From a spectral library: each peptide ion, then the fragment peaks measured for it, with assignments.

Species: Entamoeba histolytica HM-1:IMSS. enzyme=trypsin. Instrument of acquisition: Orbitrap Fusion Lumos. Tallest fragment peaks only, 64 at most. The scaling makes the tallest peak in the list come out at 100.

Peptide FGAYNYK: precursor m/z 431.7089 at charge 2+
91.057 <3>
98.984 <20>
101.071 <2>
102.055 <2>
110.071 <4>
120.081 <100> imm F
129.102 <11> y1-H2O
130.086 <4> y1-NH3
136.076 <20> imm Y
147.113 <9> y1
149.045 <1>
167.056 <3>
173.128 <3>
175.119 <3>
177.102 <6> a2
182.081 <1>
201.123 <2>
205.097 <7> b2
208.953 <6>
210.950 <5>
219.149 <12>
221.145 <2>
231.097 <4>
240.134 <3>
242.150 <3>
244.213 <7>
247.144 <3>
249.124 <3>
249.160 <4>
250.118 <2> YN-CO internal
251.103 <4>
257.161 <2>
258.145 <4>
275.171 <3>
278.113 <4> YN internal
292.129 <1> GAY internal
300.203 <3>
310.176 <6> y2
343.015 <3>
344.182 <2>
344.975 <2>
349.150 <3> AYN internal
359.029 <3>
360.155 <1>
361.026 <14>
388.256 <5>
406.172 <2> GAYN internal
407.194 <2> y3-NH3
415.037 <1>
424.219 <5> y3
473.245 <3>
517.296 <2>
569.235 <1>
570.248 <1>
586.331 <4>
587.281 <4> y4
618.345 <16>
658.318 <6> y5
698.314 <1> y6-NH3
699.413 <1>
715.339 <21> y6
726.356 <2>
747.400 <3>
765.412 <9>
Confidence: almost certain

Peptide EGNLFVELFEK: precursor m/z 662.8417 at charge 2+
147.113 <34> y1
159.092 <9>
169.061 <22> b2-H2O
169.097 <7>
172.072 <8> GN internal
173.128 <14>
175.119 <12>
183.113 <7>
183.149 <33>
187.071 <12> b2
200.140 <15>
201.123 <11> VE-CO internal
211.144 <20>
219.149 <8> FV-CO internal
229.118 <13> VE internal
240.134 <9>
243.134 <10> EL internal
244.213 <100>
247.144 <8> FV internal
252.134 <8>
258.145 <16> y2-H2O
260.196 <12>
261.160 <7> LF internal
270.145 <9>
276.155 <18> y2
277.118 <10> FE internal
283.104 <92> b3-H2O
300.203 <77>
301.114 <48> b3
340.198 <8>
342.202 <15> VEL internal
351.167 <14>
368.193 <27>
376.187 <18> FVE internal
385.134 <9>
386.203 <8>
390.202 <8> ELF internal
396.188 <21> b4-H2O
418.266 <12>
423.224 <36> y3
482.297 <7>
489.273 <12> LFVE internal
498.235 <18>
516.241 <7>
536.307 <28> y4
569.291 <8>
605.838 <9>
627.834 <14>
644.323 <10>
647.337 <9> y5-H2O
652.332 <7>
665.350 <44> y5
682.376 <13>
684.375 <17>
740.917 <7>
764.418 <70> y6
767.449 <14>
783.424 <10>
789.444 <18>
865.470 <7>
911.486 <82> y7
1024.568 <15> y8
1262.690 <11>
1278.687 <10>
Confidence: almost certain

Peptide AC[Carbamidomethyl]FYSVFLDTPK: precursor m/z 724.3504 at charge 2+
159.091 <5>
159.113 <4> SV-CO internal
173.128 <11>
175.119 <7>
183.149 <4>
184.072 <3>
185.165 <4>
187.108 <6> SV internal
187.144 <4>
199.108 <9> TP internal
201.123 <9>
204.080 <33> a2
215.049 <36>
215.139 <5>
217.082 <4> DT internal
226.155 <5> y2-H2O
227.103 <10>
232.075 <100> b2
233.164 <3> FL-CO internal
244.166 <31> y2
244.213 <35>
260.197 <3>
261.160 <5> FL internal
280.112 <16> C[Carbamidomethyl]F-CO internal
283.144 <11> FY-CO internal
288.134 <30>
300.203 <18>
301.187 <3>
308.107 <9> C[Carbamidomethyl]F internal
311.139 <5> FY internal
315.167 <3>
332.161 <4>
334.176 <5> SVF internal
345.213 <20> y3
347.231 <3>
376.186 <5> FLD internal
379.144 <22> b3
380.165 <5>
398.172 <4> FYS internal
442.230 <6> y4-H2O
460.241 <12> y4
471.169 <3> C[Carbamidomethyl]FY internal
477.237 <4> FLDT internal
479.230 <3>
573.325 <13> y5
583.297 <3>
663.335 <5>
720.392 <38> y6
801.463 <4>
819.460 <18> y7
845.392 <3>
846.391 <5>
857.398 <3>
888.480 <6> y8-H2O
906.493 <56> y8
922.416 <4>
987.548 <4>
1005.531 <4>
1021.566 <5>
1051.544 <7> y9-H2O
1069.554 <57> y9
1074.490 <3>
1198.619 <6> y10-H2O
1216.624 <59> y10
Confidence: almost certain

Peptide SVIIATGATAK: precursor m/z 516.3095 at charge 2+
110.071 <2>
114.091 <3>
120.081 <3>
129.102 <13> y1-H2O
130.086 <4> y1-NH3
136.076 <9>
147.113 <10> y1
159.113 <94> a2
171.149 <45>
175.119 <2>
185.128 <2> IA internal
185.165 <3>
187.108 <64> b2
187.144 <3>
199.144 <33>
199.180 <36> II-CO internal
204.134 <4>
212.103 <3> ATG-H2O internal
218.150 <5> y2
227.175 <13> II internal
230.114 <3> ATG internal
240.134 <3>
244.213 <8>
248.160 <2>
253.191 <2>
255.170 <6>
283.141 <3>
298.212 <8> IIA internal
300.191 <27> b3
301.151 <3> ATGA internal
303.202 <5>
313.150 <3>
319.197 <13> y3
371.230 <2>
384.188 <6>
390.234 <4> y4
402.198 <6>
412.182 <3>
413.275 <3> b4
414.235 <3>
447.256 <15> y5
455.224 <4>
461.271 <3>
462.276 <3>
473.235 <3>
497.272 <3>
511.252 <2>
529.260 <2>
530.291 <2> y6-H2O
548.303 <31> y6
568.310 <3>
601.332 <9> y7-H2O
619.341 <100> y7
633.319 <14>
634.323 <18>
714.417 <7> y8-H2O
732.426 <66> y8
734.397 <2>
827.492 <4> y9-H2O
831.457 <8>
832.459 <23>
845.507 <41> y9
904.499 <3>
931.523 <3>
Confidence: almost certain